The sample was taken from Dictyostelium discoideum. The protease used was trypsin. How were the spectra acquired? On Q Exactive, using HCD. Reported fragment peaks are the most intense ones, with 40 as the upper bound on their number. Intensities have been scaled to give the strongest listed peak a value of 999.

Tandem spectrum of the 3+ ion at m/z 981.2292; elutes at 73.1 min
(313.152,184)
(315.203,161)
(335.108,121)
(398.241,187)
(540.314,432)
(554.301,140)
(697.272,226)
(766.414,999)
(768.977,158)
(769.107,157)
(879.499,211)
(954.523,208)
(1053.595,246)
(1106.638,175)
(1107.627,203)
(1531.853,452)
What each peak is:
315.203,y(3) +PAK
540.314,y(5) +PQ
766.414,y(7) +PE
879.499,y(8) +I
1106.638,y(10) +QV
1531.853,y(14)
954.523,b(9)
1053.595,b(10) +V
313.152,internal PTN
Candidate sequences:
  NAIKLEDGLVFPIPTNIQVIPEPQPAK, 90%
Backbone bonds with an ion: 8 of 26; Protein match: Ras-related protein Rab-7a (rab7A, P36411); Position in protein: 173-199